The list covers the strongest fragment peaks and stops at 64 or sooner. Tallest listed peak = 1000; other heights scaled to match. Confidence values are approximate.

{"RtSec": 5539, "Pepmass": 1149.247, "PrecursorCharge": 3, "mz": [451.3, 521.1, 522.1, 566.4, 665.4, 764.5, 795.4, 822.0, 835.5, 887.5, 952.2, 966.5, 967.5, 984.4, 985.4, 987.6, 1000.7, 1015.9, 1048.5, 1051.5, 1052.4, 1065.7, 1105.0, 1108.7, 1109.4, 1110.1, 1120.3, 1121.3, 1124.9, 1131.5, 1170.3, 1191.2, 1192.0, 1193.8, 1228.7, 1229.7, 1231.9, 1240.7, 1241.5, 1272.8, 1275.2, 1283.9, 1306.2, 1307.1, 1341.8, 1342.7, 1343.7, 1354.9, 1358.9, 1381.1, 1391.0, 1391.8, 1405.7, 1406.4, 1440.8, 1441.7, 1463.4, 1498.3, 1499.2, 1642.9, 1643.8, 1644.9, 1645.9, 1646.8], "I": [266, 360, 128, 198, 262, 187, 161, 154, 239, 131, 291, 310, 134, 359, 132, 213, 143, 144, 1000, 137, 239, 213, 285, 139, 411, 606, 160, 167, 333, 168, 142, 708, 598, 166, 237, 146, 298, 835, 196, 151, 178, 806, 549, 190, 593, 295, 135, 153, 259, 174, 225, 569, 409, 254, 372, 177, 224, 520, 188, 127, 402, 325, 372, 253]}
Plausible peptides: {"[+304.2071]-EEEYEPEK[+304.2071]MEAEDYVMAVVDK[+304.2071]": "99%"}
Mods: a TMTpro tag on the N-terminus, a TMTpro tag on K8 and a TMTpro tag on K21; Explained intensity: 43%; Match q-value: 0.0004
Fragment annotation: y1 = 451.3, y2 = 566.4, y3 = 665.4, y4 = 764.5, y5 = 835.5, y6 = 966.5, y7 = 1065.7, y8 = 1228.7, b5 = 984.4, b8 = 1642.9, b8++ = 822.0, b9++ = 887.5, b10++ = 952.2, b11++ = 987.6, b12++ = 1052.4, b13++ = 1109.4, b14++ = 1191.2, b15++ = 1240.7, b16++ = 1306.2, b17++ = 1341.8, b18++ = 1391.0, b19++ = 1440.8, b20++ = 1498.3, y6 M+1 = 967.5, b5 M+1 = 985.4, y8 M+1 = 1229.7

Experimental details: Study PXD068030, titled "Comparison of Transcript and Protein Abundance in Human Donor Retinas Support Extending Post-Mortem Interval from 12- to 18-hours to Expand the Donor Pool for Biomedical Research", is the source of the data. The biological material was derived from Homo sapiens. Experimental condition: material: retina (macular punch inferior to fovea); mixed in multiplex: post-mortem interval 12 h and 18 h, 7 donors; fraction: high pH fraction 21% acetonitrile. Digestion enzyme: trypsin. For these measurements the instrument was Orbitrap Eclipse and fragmentation was done by CID. Fragment tolerance: 0.5 m/z.